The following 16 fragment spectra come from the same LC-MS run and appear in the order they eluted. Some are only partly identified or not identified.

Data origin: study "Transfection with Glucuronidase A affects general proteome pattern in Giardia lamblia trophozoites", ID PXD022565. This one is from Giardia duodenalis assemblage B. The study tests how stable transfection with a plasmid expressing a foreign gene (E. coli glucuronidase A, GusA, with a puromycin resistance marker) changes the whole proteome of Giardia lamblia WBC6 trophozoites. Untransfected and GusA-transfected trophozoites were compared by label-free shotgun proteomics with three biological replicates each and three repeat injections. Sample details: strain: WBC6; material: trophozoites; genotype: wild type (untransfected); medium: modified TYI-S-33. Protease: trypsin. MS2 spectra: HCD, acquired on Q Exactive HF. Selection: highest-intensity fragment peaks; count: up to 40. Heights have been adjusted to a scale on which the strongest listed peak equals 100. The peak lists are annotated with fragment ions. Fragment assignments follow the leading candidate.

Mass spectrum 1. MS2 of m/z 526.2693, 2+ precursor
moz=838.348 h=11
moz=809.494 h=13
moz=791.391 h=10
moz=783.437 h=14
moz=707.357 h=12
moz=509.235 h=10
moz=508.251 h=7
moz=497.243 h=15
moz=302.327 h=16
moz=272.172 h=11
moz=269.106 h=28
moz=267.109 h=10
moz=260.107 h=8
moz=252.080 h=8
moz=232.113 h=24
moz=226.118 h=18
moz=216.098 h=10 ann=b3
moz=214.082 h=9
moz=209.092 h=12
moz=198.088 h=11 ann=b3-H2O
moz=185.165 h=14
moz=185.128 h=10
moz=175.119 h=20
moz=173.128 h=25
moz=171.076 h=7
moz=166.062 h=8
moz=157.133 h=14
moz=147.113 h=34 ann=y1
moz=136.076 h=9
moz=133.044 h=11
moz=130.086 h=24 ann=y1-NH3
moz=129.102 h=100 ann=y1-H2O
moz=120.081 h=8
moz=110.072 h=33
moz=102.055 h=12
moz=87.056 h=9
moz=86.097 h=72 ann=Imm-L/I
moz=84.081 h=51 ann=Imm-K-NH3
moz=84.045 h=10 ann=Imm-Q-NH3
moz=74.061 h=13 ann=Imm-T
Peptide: SAGSMLQTQK picked at isotope +1
Assignment confidence: 40%

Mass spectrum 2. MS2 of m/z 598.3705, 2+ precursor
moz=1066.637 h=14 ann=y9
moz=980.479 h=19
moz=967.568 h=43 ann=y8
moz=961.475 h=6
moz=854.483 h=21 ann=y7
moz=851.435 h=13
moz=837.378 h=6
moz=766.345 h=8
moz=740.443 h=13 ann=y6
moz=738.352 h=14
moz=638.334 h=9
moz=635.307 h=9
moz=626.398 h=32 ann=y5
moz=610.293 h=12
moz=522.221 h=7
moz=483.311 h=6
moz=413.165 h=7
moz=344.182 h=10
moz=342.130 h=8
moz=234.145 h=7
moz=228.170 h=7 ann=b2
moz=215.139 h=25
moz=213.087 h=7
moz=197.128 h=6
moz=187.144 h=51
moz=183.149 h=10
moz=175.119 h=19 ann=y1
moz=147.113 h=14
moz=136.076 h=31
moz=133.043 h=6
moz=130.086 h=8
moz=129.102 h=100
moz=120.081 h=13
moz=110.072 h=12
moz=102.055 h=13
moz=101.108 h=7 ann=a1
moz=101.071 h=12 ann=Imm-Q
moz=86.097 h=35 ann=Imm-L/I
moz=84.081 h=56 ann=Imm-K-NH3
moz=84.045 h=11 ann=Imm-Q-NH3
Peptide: KVLNNPLLQR picked at isotope +1
Assignment confidence: 99%

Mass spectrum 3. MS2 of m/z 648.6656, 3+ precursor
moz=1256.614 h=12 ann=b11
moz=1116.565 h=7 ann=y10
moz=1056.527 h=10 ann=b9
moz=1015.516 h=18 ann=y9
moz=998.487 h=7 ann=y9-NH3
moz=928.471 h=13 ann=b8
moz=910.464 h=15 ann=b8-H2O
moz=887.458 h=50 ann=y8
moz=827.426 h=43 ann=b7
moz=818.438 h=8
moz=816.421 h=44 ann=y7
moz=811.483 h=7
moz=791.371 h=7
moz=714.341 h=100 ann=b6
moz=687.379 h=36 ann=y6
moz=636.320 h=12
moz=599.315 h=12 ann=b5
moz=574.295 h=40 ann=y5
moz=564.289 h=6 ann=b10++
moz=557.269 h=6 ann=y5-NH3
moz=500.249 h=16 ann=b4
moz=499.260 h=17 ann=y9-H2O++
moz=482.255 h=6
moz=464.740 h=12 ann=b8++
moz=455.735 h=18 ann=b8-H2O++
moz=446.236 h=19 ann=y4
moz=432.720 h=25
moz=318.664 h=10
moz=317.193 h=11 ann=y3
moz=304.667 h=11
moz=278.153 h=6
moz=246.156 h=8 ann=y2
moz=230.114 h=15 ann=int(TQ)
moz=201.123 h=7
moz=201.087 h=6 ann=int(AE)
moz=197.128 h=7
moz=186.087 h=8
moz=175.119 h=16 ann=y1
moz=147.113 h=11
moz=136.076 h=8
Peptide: RLDDVDITQAEIQEAAR picked at isotope +1
Assignment confidence: 99%

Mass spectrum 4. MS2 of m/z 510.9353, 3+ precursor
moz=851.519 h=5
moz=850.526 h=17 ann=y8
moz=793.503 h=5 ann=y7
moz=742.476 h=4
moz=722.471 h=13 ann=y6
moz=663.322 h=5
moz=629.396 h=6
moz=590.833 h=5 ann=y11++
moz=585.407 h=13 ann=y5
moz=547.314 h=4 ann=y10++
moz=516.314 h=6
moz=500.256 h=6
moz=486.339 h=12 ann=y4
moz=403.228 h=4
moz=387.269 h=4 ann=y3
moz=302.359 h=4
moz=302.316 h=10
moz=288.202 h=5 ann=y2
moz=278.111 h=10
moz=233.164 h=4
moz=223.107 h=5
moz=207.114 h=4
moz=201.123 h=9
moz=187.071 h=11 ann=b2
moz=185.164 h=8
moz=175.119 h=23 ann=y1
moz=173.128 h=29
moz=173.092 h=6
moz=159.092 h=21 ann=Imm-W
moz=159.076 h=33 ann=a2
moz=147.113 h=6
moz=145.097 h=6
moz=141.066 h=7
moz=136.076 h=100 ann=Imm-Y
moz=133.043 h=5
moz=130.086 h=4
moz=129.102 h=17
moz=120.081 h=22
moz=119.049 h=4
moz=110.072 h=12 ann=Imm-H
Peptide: DAYSGWGAHVVVLR picked at isotope +1
Assignment confidence: 99%

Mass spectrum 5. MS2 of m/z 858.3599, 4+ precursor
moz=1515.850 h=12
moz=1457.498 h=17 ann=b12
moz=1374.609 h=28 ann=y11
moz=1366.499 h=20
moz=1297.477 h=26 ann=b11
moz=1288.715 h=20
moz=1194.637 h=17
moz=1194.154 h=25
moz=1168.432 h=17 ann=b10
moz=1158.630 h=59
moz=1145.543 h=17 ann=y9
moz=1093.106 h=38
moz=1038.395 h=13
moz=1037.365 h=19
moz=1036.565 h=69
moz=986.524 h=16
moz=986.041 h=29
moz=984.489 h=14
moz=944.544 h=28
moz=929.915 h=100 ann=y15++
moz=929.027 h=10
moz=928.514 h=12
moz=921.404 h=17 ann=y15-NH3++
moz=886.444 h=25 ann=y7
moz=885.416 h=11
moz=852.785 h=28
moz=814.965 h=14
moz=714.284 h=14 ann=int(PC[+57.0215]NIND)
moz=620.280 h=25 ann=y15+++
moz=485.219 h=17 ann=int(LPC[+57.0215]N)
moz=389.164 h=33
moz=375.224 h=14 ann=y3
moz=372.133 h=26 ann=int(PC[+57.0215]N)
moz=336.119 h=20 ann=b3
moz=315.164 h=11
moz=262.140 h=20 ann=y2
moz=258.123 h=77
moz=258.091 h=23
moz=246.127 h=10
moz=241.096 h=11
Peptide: DGYYANHDTMEC[+57.0215]LPC[+57.0215]NINDC[+57.0215]VTC[+57.0215]HLIDK picked at isotope +2
Assignment confidence: 90%

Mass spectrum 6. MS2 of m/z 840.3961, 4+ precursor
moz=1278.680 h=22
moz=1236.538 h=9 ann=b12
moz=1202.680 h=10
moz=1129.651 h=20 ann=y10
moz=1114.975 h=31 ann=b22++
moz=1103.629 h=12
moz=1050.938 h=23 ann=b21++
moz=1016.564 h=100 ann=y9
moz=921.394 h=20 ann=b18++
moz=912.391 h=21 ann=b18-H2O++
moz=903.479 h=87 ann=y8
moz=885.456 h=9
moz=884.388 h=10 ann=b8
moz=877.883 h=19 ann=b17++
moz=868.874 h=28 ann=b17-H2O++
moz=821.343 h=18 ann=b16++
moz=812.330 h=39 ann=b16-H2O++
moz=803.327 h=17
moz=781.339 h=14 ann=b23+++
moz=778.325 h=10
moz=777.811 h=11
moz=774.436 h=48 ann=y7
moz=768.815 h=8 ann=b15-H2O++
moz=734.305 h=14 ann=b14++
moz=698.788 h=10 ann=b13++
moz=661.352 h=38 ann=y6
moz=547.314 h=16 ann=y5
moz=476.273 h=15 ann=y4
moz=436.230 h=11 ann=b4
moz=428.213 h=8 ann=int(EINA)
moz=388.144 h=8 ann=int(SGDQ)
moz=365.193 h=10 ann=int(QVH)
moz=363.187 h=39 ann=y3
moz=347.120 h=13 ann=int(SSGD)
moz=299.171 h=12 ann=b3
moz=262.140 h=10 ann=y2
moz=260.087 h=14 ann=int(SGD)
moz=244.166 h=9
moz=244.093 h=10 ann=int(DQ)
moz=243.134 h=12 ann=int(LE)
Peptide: AQVHDDAFSHGAC[+57.0215]ASSLSSGDQLLEINALTDK picked at isotope +1
Assignment confidence: 99%

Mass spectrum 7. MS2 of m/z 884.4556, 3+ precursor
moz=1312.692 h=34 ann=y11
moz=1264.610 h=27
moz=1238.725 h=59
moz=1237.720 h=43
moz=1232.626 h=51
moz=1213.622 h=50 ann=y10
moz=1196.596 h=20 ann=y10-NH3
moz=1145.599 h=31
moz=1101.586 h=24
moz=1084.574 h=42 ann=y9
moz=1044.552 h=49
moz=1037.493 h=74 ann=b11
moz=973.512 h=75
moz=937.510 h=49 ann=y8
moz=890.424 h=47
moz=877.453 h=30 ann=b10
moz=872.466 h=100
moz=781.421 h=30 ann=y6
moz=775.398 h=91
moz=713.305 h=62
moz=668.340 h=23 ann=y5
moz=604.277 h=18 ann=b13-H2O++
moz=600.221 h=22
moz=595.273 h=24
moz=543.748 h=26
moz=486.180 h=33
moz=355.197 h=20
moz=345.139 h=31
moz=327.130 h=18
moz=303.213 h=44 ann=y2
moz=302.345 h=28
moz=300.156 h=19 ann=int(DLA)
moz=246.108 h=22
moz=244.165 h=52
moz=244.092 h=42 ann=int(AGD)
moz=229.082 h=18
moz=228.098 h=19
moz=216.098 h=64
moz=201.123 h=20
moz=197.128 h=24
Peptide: LAGHAAGDLAC[+57.0215]STLVEFGVLSYDKR picked at isotope +1
Assignment confidence: 90%

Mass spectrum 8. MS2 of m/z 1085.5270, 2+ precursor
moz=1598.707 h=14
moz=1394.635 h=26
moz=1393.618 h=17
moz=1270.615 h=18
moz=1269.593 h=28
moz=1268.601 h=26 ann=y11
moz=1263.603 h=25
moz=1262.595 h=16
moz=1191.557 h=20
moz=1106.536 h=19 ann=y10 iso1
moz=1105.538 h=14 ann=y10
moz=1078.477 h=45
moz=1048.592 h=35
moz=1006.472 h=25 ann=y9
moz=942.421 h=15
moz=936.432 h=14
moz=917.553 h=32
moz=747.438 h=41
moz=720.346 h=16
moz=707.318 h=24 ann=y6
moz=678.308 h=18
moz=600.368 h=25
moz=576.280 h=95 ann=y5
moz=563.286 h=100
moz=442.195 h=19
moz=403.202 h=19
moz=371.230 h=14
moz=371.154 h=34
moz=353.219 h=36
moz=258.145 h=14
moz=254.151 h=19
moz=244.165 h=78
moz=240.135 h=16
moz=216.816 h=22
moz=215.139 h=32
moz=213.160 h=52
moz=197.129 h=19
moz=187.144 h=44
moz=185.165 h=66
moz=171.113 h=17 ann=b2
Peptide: GIVDSVDDVYVADIMPC[+57.0215]TAK picked at isotope +2
Assignment confidence: 90%

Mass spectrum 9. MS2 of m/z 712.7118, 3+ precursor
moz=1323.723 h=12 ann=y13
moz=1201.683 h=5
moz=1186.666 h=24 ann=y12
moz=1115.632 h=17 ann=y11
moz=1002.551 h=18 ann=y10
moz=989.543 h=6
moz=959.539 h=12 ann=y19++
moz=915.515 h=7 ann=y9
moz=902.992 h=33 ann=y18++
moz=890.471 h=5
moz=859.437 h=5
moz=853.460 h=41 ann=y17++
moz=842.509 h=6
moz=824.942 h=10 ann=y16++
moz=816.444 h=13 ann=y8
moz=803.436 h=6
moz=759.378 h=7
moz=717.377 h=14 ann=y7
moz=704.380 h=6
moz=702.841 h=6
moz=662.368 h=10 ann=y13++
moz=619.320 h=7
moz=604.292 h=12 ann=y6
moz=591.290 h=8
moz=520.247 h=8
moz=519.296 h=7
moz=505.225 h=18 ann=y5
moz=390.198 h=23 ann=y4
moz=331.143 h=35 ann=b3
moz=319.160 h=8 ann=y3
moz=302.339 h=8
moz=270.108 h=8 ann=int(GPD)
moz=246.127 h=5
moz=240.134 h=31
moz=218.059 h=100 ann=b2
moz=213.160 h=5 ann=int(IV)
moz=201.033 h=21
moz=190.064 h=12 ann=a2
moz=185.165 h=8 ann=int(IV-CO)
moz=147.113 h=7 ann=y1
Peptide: GC[+57.0215]IVGPDLHALSVVLVDAGDK picked at isotope +1
Assignment confidence: 99%

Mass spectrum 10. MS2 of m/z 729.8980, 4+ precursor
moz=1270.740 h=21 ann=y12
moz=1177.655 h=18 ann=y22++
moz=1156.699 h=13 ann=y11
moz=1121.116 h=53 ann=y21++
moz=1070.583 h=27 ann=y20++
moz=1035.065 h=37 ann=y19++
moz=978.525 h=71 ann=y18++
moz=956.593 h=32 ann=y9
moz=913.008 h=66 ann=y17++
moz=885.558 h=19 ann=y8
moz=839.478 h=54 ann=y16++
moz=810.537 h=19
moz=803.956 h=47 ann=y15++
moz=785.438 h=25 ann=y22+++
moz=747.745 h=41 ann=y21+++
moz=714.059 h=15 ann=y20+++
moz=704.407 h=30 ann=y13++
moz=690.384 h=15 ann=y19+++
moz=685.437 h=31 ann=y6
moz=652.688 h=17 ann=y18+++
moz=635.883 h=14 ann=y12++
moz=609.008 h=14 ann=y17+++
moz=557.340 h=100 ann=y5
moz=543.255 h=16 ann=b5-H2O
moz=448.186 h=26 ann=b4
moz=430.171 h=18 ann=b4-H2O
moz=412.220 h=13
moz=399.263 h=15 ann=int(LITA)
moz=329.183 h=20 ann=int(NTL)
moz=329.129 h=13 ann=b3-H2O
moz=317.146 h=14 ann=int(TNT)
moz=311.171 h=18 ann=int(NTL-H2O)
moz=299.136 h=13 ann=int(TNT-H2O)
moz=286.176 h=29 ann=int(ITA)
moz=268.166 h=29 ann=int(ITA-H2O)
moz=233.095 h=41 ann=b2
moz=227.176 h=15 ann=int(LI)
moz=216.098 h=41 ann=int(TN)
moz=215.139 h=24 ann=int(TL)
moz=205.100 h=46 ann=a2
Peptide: MTNTLITALMFAAQHNSLASIKPLATR picked at isotope +2
Assignment confidence: 99%

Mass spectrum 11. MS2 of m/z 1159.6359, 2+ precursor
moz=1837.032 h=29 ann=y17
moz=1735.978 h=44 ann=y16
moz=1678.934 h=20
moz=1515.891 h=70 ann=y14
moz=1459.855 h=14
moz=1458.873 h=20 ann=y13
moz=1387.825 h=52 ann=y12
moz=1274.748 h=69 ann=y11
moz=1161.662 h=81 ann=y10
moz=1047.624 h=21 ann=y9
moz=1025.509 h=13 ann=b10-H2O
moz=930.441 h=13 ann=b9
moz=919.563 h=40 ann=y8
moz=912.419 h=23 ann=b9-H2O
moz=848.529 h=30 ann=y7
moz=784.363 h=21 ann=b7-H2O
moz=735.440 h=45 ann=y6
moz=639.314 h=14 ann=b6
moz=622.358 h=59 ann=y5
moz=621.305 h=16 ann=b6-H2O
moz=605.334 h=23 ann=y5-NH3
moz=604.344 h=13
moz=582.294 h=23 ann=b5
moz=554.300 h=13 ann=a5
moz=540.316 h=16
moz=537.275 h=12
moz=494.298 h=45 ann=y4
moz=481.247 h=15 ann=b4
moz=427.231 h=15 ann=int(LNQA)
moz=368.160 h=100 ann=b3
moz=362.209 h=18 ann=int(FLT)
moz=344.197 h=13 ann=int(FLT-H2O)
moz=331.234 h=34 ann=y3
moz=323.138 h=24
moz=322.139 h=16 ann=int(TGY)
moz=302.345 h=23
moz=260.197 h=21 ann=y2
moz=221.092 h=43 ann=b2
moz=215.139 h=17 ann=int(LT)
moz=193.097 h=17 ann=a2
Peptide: GYFLTGYGALLNQALIQYALK picked at isotope +1
Assignment confidence: 99%

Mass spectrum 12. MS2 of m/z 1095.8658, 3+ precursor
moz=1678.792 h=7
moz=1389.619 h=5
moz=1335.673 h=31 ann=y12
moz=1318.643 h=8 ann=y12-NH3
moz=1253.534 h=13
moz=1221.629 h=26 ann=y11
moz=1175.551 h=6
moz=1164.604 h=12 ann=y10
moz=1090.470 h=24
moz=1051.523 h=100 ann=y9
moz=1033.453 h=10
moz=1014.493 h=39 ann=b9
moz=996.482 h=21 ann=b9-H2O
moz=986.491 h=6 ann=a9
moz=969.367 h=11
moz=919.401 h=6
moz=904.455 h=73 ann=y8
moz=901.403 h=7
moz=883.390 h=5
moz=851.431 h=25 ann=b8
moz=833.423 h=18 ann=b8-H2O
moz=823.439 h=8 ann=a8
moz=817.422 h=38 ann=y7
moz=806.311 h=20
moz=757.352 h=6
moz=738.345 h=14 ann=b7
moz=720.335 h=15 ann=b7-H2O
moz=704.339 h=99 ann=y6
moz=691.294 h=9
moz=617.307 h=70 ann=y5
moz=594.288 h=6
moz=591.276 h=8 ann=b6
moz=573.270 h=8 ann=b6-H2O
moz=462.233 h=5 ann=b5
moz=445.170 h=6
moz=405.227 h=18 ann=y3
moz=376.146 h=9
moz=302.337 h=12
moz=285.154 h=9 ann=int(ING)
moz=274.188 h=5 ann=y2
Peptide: SGIGFEFLYP[+15.9949]DYSIDDINGLFSLSPDMVR picked at isotope +2
Assignment confidence: 90%

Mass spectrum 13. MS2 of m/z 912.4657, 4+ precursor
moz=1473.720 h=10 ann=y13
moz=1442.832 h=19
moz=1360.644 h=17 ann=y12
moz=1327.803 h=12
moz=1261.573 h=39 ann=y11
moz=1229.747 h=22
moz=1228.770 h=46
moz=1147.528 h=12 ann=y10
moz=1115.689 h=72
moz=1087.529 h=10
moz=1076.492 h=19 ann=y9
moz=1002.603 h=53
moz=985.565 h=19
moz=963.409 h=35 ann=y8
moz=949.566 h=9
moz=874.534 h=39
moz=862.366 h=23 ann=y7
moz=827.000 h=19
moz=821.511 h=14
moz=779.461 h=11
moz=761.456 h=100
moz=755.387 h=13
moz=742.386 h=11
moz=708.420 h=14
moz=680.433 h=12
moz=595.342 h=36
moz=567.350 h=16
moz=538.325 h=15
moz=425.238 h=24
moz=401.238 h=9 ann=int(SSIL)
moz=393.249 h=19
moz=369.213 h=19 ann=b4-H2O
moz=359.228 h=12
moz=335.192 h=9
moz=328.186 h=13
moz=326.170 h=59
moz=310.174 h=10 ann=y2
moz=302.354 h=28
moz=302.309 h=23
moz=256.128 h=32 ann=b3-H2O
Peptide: VSSILDFDDGLVQKVDELQALVNALTGENDHYK picked at isotope +1
Assignment confidence: 85%

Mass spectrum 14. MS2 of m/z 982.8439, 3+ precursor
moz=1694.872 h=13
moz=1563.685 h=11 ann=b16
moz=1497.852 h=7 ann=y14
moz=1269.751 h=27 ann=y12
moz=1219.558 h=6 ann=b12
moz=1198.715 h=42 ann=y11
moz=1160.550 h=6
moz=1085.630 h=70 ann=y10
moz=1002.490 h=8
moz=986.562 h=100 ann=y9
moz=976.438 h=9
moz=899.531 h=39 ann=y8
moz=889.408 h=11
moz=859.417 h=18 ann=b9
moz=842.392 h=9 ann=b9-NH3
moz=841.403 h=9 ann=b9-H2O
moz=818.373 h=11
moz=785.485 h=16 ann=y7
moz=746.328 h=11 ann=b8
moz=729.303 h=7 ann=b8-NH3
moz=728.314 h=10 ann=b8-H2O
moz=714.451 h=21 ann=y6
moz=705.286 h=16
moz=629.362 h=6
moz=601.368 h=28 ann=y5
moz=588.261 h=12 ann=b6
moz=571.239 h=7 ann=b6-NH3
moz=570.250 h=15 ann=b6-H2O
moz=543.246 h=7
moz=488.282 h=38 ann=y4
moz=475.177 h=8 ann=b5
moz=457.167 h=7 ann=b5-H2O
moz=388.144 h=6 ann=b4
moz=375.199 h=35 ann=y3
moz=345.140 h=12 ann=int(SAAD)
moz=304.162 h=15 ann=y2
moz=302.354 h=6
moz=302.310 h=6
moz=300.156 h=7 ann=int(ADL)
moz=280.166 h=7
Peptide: ASDNSISAIC[+57.0215]SLSAADLALVSNALLLAER picked at isotope +1
Assignment confidence: 99%

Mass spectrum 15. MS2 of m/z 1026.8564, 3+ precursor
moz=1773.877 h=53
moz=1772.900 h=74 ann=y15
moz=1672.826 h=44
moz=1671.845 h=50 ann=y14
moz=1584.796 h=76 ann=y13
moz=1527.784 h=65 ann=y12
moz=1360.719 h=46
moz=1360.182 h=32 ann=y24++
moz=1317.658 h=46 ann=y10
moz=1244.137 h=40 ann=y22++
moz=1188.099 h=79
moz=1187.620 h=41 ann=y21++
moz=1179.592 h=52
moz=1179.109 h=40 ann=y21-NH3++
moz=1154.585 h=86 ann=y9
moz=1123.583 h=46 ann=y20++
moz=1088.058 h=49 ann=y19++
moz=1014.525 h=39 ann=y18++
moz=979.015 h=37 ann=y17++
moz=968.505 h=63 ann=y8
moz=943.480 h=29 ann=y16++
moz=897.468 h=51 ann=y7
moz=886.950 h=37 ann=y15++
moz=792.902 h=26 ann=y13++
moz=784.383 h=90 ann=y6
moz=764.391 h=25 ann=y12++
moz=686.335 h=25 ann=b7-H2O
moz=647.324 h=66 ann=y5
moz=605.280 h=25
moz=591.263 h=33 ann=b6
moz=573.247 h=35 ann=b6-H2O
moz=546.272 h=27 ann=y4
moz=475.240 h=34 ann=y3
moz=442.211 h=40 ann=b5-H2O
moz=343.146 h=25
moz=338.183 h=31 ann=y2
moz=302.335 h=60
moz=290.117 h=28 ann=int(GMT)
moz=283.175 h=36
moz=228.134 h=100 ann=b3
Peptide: VAGMTMIQAFAALTSGPLYWALHTAHYR picked at isotope +1
Assignment confidence: 99%

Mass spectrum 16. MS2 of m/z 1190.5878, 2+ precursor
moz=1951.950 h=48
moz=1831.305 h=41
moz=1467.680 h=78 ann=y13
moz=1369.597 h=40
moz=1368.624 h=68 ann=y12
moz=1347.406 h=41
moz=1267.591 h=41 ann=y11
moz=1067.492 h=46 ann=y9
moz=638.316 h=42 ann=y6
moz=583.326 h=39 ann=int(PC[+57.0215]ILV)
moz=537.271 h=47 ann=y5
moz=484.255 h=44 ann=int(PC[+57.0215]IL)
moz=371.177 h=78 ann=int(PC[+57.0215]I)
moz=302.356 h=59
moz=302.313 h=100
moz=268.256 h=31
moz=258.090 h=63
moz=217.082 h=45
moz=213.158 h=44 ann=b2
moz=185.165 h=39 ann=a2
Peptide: LVDTPC[+57.0215]ILVTAEWGWTATMSK picked at isotope +1
Assignment confidence: 90%